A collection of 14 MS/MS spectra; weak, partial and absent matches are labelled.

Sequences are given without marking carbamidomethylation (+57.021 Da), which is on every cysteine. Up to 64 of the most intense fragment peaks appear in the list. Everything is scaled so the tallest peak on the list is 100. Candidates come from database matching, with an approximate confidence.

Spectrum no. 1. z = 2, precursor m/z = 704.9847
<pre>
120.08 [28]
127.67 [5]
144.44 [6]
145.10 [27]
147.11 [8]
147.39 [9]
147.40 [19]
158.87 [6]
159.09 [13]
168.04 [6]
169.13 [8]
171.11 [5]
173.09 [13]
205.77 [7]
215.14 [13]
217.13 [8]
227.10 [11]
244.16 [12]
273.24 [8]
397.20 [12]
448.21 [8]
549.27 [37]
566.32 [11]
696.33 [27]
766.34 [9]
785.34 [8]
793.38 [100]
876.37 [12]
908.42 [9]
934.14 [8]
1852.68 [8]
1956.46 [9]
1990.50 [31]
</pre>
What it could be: unidentified
Observed mass: 1407.955 Da

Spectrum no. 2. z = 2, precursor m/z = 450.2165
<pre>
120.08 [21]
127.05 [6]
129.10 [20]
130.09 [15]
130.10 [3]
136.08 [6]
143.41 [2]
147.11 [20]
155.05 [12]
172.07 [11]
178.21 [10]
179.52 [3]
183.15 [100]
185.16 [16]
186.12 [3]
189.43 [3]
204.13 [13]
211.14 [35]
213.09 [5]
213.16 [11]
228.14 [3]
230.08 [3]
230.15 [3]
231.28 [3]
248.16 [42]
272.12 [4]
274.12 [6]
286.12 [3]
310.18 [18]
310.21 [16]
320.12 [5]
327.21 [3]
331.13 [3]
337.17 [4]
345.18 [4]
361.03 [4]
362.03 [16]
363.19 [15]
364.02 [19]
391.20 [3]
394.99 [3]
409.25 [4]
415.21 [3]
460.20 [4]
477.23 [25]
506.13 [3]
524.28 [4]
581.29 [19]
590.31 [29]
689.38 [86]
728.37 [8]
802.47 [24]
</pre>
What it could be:
- GNFGDVYK, fairly high
Chemical formula: C41H58N10O13
Precursor mass error: -0.0 ppm
Observed mass: 898.418 Da
Fragment assignments:
<pre>
120.08 [21] [immonium F]
127.05 [6] [?]
129.10 [20] [y1-H2O]
130.09 [15] [y1-NH3]
130.10 [3] [?]
136.08 [6] [immonium Y]
143.41 [2] [?]
147.11 [20] [y1]
155.05 [12] [b2-NH3]
172.07 [11] [b2]
178.21 [10] [?]
179.52 [3] [?]
183.15 [100] [?]
185.16 [16] [?]
186.12 [3] [?]
189.43 [3] [?]
204.13 [13] [?]
211.14 [35] [?]
213.09 [5] [?]
213.16 [11] [?]
228.14 [3] [?]
230.08 [3] [?]
230.15 [3] [?]
231.28 [3] [?]
248.16 [42] [?]
272.12 [4] [?]
274.12 [6] [?]
286.12 [3] [?]
310.18 [18] [y2]
310.21 [16] [?]
320.12 [5] [?]
327.21 [3] [?]
331.13 [3] [?]
337.17 [4] [?]
345.18 [4] [?]
361.03 [4] [?]
362.03 [16] [?]
363.19 [15] [?]
364.02 [19] [?]
391.20 [3] [?]
394.99 [3] [?]
409.25 [4] [y3]
415.21 [3] [?]
460.20 [4] [?]
477.23 [25] [?]
506.13 [3] [?]
524.28 [4] [y4]
581.29 [19] [y5]
590.31 [29] [?]
689.38 [86] [?]
728.37 [8] [y6]
802.47 [24] [?]
</pre>

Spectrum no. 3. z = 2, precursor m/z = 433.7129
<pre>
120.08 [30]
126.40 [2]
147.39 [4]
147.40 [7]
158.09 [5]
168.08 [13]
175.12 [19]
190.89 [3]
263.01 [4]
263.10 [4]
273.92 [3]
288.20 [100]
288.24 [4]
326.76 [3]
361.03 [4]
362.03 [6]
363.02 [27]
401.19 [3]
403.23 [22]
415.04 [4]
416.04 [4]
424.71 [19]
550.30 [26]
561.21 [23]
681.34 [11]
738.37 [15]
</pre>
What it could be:
- QGMFDLR, high
Chemical formula: C37H59N11O11S
Precursor mass error: -0.4 ppm
Observed mass: 865.411 Da
Fragment assignments:
<pre>
120.08 [30] [immonium F]
126.40 [2] [?]
147.39 [4] [?]
147.40 [7] [?]
158.09 [5] [a2]
168.08 [13] [b2-H2O]
175.12 [19] [y1]
190.89 [3] [?]
263.01 [4] [?]
263.10 [4] [internal FD]
273.92 [3] [?]
288.20 [100] [y2]
288.24 [4] [?]
326.76 [3] [?]
361.03 [4] [?]
362.03 [6] [?]
363.02 [27] [?]
401.19 [3] [?]
403.23 [22] [y3]
415.04 [4] [?]
416.04 [4] [?]
424.71 [19] [parent-H2O 2+]
550.30 [26] [y4]
561.21 [23] [b5-H2O]
681.34 [11] [y5]
738.37 [15] [y6]
</pre>

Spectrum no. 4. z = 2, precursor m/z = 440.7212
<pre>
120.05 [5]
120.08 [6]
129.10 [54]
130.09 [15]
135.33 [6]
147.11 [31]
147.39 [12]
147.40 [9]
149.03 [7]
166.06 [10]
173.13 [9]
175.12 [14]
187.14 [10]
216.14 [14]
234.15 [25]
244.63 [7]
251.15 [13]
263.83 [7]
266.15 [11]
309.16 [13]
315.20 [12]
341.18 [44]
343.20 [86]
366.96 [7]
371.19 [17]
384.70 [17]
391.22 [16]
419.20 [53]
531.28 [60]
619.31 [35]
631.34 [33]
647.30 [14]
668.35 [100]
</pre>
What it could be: not identified
Observed mass: 879.428 Da

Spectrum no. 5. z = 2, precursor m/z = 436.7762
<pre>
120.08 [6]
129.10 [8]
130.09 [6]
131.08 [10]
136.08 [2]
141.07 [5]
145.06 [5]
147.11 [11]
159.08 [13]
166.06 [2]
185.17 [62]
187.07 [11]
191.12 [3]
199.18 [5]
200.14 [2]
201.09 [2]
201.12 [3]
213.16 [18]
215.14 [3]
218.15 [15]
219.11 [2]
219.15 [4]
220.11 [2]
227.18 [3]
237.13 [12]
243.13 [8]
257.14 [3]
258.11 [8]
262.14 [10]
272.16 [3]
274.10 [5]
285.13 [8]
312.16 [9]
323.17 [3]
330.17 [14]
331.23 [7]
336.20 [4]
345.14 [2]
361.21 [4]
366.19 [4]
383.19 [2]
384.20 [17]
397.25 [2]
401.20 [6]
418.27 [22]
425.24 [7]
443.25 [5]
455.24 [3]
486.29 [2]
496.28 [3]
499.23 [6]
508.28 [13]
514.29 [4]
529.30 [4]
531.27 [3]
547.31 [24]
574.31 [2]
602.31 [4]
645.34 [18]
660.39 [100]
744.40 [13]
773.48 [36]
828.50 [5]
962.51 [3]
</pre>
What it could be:
- VLLESLAK, high
Chemical formula: C40H73N9O12
Precursor mass error: -0.0 ppm
Observed mass: 871.538 Da
Fragment assignments:
<pre>
120.08 [6] [?]
129.10 [8] [y1-H2O]
130.09 [6] [y1-NH3]
131.08 [10] [?]
136.08 [2] [?]
141.07 [5] [?]
145.06 [5] [?]
147.11 [11] [y1]
159.08 [13] [?]
166.06 [2] [?]
185.17 [62] [a2]
187.07 [11] [?]
191.12 [3] [?]
199.18 [5] [internal LL-CO]
200.14 [2] [y2-H2O]
201.09 [2] [?]
201.12 [3] [y2-NH3]
213.16 [18] [b2]
215.14 [3] [internal LE-CO]
218.15 [15] [y2]
219.11 [2] [?]
219.15 [4] [?]
220.11 [2] [?]
227.18 [3] [internal LL]
237.13 [12] [?]
243.13 [8] [internal LE]
257.14 [3] [?]
258.11 [8] [?]
262.14 [10] [?]
272.16 [3] [internal SLA]
274.10 [5] [?]
285.13 [8] [?]
312.16 [9] [internal LES-H2O]
323.17 [3] [?]
330.17 [14] [internal LES]
331.23 [7] [y3]
336.20 [4] [?]
345.14 [2] [?]
361.21 [4] [?]
366.19 [4] [?]
383.19 [2] [?]
384.20 [17] [?]
397.25 [2] [?]
401.20 [6] [internal ESLA]
418.27 [22] [y4]
425.24 [7] [?]
443.25 [5] [internal LLES]
455.24 [3] [?]
486.29 [2] [?]
496.28 [3] [?]
499.23 [6] [?]
508.28 [13] [?]
514.29 [4] [?]
529.30 [4] [y5-H2O]
531.27 [3] [?]
547.31 [24] [y5]
574.31 [2] [?]
602.31 [4] [?]
645.34 [18] [?]
660.39 [100] [y6]
744.40 [13] [?]
773.48 [36] [y7]
828.50 [5] [?]
962.51 [3] [?]
</pre>

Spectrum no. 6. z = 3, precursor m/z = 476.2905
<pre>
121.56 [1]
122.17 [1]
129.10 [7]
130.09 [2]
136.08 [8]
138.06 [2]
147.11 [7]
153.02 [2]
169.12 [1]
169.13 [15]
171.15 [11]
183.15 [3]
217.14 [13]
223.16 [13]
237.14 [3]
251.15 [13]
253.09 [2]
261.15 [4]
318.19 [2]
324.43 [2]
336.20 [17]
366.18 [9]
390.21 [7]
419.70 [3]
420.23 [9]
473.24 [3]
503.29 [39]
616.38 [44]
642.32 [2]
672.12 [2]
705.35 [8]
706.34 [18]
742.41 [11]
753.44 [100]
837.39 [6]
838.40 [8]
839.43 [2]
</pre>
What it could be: no reliable match
Observed mass: 1425.850 Da

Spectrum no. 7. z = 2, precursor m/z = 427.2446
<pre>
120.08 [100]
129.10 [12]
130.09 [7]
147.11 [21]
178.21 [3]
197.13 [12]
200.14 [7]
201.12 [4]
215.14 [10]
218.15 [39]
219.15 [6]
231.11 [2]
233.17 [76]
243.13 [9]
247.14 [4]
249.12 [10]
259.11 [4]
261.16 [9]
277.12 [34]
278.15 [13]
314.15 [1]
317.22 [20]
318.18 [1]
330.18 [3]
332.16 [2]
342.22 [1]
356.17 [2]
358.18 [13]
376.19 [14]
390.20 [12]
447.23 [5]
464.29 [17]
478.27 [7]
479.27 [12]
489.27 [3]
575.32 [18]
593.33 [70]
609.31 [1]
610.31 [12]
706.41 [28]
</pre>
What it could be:
- FIEFVAK, fairly high
Chemical formula: C43H64N8O10
Precursor mass error: +0.1 ppm
Observed mass: 852.475 Da
Fragment assignments:
<pre>
120.08 [100] [immonium F]
129.10 [12] [y1-H2O]
130.09 [7] [y1-NH3]
147.11 [21] [y1]
178.21 [3] [?]
197.13 [12] [?]
200.14 [7] [y2-H2O]
201.12 [4] [y2-NH3]
215.14 [10] [internal IE-CO]
218.15 [39] [y2]
219.15 [6] [internal FV-CO]
231.11 [2] [?]
233.17 [76] [a2]
243.13 [9] [internal IE]
247.14 [4] [internal FV]
249.12 [10] [internal EF-CO]
259.11 [4] [internal EF-H2O]
261.16 [9] [b2]
277.12 [34] [internal EF]
278.15 [13] [?]
314.15 [1] [?]
317.22 [20] [y3]
318.18 [1] [internal FVA]
330.18 [3] [?]
332.16 [2] [?]
342.22 [1] [?]
356.17 [2] [?]
358.18 [13] [internal EFV-H2O]
376.19 [14] [internal EFV]
390.20 [12] [b3]
447.23 [5] [internal EFVA]
464.29 [17] [y4]
478.27 [7] [?]
479.27 [12] [?]
489.27 [3] [internal IEFV]
575.32 [18] [y5-H2O]
593.33 [70] [y5]
609.31 [1] [?]
610.31 [12] [?]
706.41 [28] [y6]
</pre>

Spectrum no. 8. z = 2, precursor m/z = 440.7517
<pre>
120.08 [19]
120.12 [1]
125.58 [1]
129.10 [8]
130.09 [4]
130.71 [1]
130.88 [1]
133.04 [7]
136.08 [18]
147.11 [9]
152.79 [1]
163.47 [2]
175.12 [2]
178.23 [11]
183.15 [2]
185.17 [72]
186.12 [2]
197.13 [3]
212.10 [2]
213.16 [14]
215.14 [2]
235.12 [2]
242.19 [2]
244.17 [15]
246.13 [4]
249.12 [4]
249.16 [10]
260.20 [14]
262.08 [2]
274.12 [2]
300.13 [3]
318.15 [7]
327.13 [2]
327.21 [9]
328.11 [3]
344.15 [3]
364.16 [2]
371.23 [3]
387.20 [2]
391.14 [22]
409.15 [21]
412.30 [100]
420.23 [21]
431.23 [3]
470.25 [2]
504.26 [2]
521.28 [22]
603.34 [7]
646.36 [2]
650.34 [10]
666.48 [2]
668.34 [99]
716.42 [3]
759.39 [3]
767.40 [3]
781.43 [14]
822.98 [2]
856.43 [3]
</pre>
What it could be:
- VIFTCIK, fairly high
Chemical formula: C41H69N9O10S
Precursor mass error: +0.0 ppm
Observed mass: 879.489 Da
Fragment assignments:
<pre>
120.08 [19] [immonium F]
120.12 [1] [?]
125.58 [1] [?]
129.10 [8] [y1-H2O]
130.09 [4] [y1-NH3]
130.71 [1] [?]
130.88 [1] [?]
133.04 [7] [immonium C(cam)]
136.08 [18] [?]
147.11 [9] [y1]
152.79 [1] [?]
163.47 [2] [?]
175.12 [2] [?]
178.23 [11] [?]
183.15 [2] [?]
185.17 [72] [a2]
186.12 [2] [?]
197.13 [3] [?]
212.10 [2] [?]
213.16 [14] [b2]
215.14 [2] [?]
235.12 [2] [?]
242.19 [2] [y2-H2O]
244.17 [15] [?]
246.13 [4] [internal CI-CO]
249.12 [4] [internal FT]
249.16 [10] [?]
260.20 [14] [y2]
262.08 [2] [internal TC]
274.12 [2] [internal CI]
300.13 [3] [?]
318.15 [7] [?]
327.13 [2] [?]
327.21 [9] [?]
328.11 [3] [?]
344.15 [3] [?]
364.16 [2] [?]
371.23 [3] [?]
387.20 [2] [?]
391.14 [22] [internal FTC-H2O]
409.15 [21] [internal FTC]
412.30 [100] [?]
420.23 [21] [y3]
431.23 [3] [?]
470.25 [2] [?]
504.26 [2] [?]
521.28 [22] [y4]
603.34 [7] [?]
646.36 [2] [?]
650.34 [10] [y5-H2O]
666.48 [2] [?]
668.34 [99] [y5]
716.42 [3] [?]
759.39 [3] [?]
767.40 [3] [?]
781.43 [14] [y6]
822.98 [2] [?]
856.43 [3] [?]
</pre>

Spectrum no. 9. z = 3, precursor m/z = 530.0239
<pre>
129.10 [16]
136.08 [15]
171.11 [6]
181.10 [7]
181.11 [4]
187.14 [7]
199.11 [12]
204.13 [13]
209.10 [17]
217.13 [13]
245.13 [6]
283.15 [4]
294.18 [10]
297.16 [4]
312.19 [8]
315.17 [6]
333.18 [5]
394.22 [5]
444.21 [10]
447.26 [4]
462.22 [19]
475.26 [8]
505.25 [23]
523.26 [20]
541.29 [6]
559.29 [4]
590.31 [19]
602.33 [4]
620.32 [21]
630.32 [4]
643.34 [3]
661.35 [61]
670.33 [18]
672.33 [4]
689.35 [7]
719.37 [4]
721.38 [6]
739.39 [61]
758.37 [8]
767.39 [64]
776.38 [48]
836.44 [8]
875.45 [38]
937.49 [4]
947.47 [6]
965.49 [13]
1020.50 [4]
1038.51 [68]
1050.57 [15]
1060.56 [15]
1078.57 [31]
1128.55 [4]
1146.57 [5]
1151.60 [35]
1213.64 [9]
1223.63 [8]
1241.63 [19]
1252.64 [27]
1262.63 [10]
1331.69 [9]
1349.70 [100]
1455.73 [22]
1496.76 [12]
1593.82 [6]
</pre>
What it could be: no reliable match
Observed mass: 1587.050 Da

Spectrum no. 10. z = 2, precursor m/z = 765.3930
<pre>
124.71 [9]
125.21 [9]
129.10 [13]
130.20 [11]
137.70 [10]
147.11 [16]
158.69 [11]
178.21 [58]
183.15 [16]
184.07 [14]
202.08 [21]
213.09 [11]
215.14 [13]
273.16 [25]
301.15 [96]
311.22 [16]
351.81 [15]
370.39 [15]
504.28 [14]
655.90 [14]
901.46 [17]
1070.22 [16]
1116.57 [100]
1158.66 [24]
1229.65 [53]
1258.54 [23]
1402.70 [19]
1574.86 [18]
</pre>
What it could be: none found
Observed mass: 1528.771 Da

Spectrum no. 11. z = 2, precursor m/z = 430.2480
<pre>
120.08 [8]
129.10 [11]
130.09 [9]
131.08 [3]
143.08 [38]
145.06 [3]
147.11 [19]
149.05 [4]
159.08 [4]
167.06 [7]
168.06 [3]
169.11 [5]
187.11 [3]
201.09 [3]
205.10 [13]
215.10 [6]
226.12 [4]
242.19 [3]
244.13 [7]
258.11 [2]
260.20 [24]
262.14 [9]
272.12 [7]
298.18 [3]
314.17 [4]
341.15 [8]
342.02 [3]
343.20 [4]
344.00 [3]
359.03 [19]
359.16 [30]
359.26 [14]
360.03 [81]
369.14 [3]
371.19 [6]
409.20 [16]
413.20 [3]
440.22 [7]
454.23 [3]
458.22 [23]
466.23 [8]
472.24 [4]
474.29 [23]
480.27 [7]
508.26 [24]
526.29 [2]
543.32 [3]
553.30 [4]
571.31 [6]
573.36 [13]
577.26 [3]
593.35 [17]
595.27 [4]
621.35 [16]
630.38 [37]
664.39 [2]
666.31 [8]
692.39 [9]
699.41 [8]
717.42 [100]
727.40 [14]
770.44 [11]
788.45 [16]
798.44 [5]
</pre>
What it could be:
- AASGVDVLK, high
Chemical formula: C37H66N10O13
Precursor mass error: +0.4 ppm
Observed mass: 858.481 Da
Fragment assignments:
<pre>
120.08 [8] [?]
129.10 [11] [y1-H2O]
130.09 [9] [y1-NH3]
131.08 [3] [internal AS-CO]
143.08 [38] [b2]
145.06 [3] [internal SG]
147.11 [19] [y1]
149.05 [4] [?]
159.08 [4] [internal AS]
167.06 [7] [?]
168.06 [3] [?]
169.11 [5] [?]
187.11 [3] [internal VD-CO]
201.09 [3] [?]
205.10 [13] [?]
215.10 [6] [internal VD]
226.12 [4] [internal SGV-H2O]
242.19 [3] [y2-H2O]
244.13 [7] [internal SGV]
258.11 [2] [?]
260.20 [24] [y2]
262.14 [9] [?]
272.12 [7] [internal GVD]
298.18 [3] [?]
314.17 [4] [internal VDV]
341.15 [8] [?]
342.02 [3] [?]
343.20 [4] [?]
344.00 [3] [?]
359.03 [19] [?]
359.16 [30] [internal SGVD]
359.26 [14] [y3]
360.03 [81] [?]
369.14 [3] [?]
371.19 [6] [internal GVDV]
409.20 [16] [?]
413.20 [3] [?]
440.22 [7] [?]
454.23 [3] [?]
458.22 [23] [?]
466.23 [8] [?]
472.24 [4] [?]
474.29 [23] [y4]
480.27 [7] [?]
508.26 [24] [?]
526.29 [2] [?]
543.32 [3] [?]
553.30 [4] [?]
571.31 [6] [?]
573.36 [13] [y5]
577.26 [3] [?]
593.35 [17] [?]
595.27 [4] [?]
621.35 [16] [?]
630.38 [37] [y6]
664.39 [2] [?]
666.31 [8] [?]
692.39 [9] [?]
699.41 [8] [y7-H2O]
717.42 [100] [y7]
727.40 [14] [?]
770.44 [11] [y8-H2O]
788.45 [16] [y8]
798.44 [5] [?]
</pre>

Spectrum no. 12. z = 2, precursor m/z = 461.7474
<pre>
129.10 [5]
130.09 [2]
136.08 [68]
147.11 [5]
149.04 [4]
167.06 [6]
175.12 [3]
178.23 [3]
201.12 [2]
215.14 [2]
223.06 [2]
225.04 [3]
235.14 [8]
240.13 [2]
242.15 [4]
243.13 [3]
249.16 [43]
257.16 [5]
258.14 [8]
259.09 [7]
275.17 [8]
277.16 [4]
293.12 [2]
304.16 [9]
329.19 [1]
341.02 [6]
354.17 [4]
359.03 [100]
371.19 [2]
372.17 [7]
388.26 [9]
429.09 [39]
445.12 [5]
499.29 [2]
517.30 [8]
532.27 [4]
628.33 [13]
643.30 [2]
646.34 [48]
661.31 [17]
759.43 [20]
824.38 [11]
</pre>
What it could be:
- YIEELQK, high
Chemical formula: C42H67N9O14
Precursor mass error: -0.5 ppm
Observed mass: 921.480 Da
Fragment assignments:
<pre>
129.10 [5] [y1-H2O]
130.09 [2] [y1-NH3]
136.08 [68] [immonium Y]
147.11 [5] [y1]
149.04 [4] [?]
167.06 [6] [?]
175.12 [3] [?]
178.23 [3] [?]
201.12 [2] [?]
215.14 [2] [internal IE-CO]
223.06 [2] [?]
225.04 [3] [?]
235.14 [8] [?]
240.13 [2] [?]
242.15 [4] [internal LQ]
243.13 [3] [internal IE]
249.16 [43] [a2]
257.16 [5] [y2-H2O]
258.14 [8] [y2-NH3]
259.09 [7] [internal EE]
275.17 [8] [y2]
277.16 [4] [b2]
293.12 [2] [?]
304.16 [9] [?]
329.19 [1] [?]
341.02 [6] [?]
354.17 [4] [internal IEE-H2O]
359.03 [100] [?]
371.19 [2] [internal ELQ]
372.17 [7] [internal IEE]
388.26 [9] [y3]
429.09 [39] [?]
445.12 [5] [?]
499.29 [2] [y4-H2O]
517.30 [8] [y4]
532.27 [4] [?]
628.33 [13] [y5-H2O]
643.30 [2] [?]
646.34 [48] [y5]
661.31 [17] [?]
759.43 [20] [y6]
824.38 [11] [?]
</pre>

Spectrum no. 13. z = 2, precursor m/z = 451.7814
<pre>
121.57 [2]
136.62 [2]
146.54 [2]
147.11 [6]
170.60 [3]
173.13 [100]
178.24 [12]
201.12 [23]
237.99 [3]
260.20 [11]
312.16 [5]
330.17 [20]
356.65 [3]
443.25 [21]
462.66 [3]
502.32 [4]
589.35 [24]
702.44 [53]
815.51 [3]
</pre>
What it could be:
- SLLSELIK, fairly high
Chemical formula: C41H75N9O13
Precursor mass error: -0.2 ppm
Observed mass: 901.548 Da
Fragment assignments:
<pre>
121.57 [2] [?]
136.62 [2] [?]
146.54 [2] [?]
147.11 [6] [y1]
170.60 [3] [?]
173.13 [100] [a2]
178.24 [12] [?]
201.12 [23] [b2]
237.99 [3] [?]
260.20 [11] [y2]
312.16 [5] [internal LSE-H2O]
330.17 [20] [internal LSE]
356.65 [3] [?]
443.25 [21] [internal LLSE]
462.66 [3] [?]
502.32 [4] [y4]
589.35 [24] [y5]
702.44 [53] [y6]
815.51 [3] [y7]
</pre>

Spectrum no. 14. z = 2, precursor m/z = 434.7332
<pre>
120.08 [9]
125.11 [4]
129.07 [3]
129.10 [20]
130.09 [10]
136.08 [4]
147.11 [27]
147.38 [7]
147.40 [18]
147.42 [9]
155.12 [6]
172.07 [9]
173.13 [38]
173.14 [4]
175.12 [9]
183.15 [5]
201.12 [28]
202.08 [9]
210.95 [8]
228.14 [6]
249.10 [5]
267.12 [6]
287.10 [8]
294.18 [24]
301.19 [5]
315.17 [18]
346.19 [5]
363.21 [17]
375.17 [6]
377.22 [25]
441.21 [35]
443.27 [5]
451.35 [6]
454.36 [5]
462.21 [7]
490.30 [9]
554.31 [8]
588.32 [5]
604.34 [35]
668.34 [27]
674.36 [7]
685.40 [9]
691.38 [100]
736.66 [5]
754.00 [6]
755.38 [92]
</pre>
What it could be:
- LSNIM(ox)FK, fairly high
Chemical formula: C39H65N9O11S
Precursor mass error: -0.7 ppm
Observed mass: 867.452 Da
Fragment assignments:
<pre>
120.08 [9] [immonium F]
125.11 [4] [?]
129.07 [3] [?]
129.10 [20] [y1-H2O]
130.09 [10] [y1-NH3]
136.08 [4] [?]
147.11 [27] [y1]
147.38 [7] [?]
147.40 [18] [?]
147.42 [9] [?]
155.12 [6] [?]
172.07 [9] [?]
173.13 [38] [a2]
173.14 [4] [?]
175.12 [9] [?]
183.15 [5] [?]
201.12 [28] [b2]
202.08 [9] [internal SN]
210.95 [8] [?]
228.14 [6] [internal NI]
249.10 [5] [?]
267.12 [6] [?]
287.10 [8] [?]
294.18 [24] [y2]
301.19 [5] [?]
315.17 [18] [b3]
346.19 [5] [?]
363.21 [17] [?]
375.17 [6] [internal NIM(ox)]
377.22 [25] [y3-CH4SO]
441.21 [35] [y3]
443.27 [5] [?]
451.35 [6] [?]
454.36 [5] [?]
462.21 [7] [internal SNIM(ox)]
490.30 [9] [y4-CH4SO]
554.31 [8] [y4]
588.32 [5] [?]
604.34 [35] [y5-CH4SO]
668.34 [27] [y5]
674.36 [7] [?]
685.40 [9] [?]
691.38 [100] [y6-CH4SO]
736.66 [5] [?]
754.00 [6] [?]
755.38 [92] [y6]
</pre>

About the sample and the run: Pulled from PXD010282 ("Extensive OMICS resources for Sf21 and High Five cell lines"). Species listed for the study: Spodoptera frugiperda and Trichoplusia ni. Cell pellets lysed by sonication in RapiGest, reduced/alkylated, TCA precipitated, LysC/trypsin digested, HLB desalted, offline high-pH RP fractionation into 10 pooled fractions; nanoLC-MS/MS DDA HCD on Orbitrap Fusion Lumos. Protease: trypsin. Charge deconvolution was applied to those fragments whose charge was readable.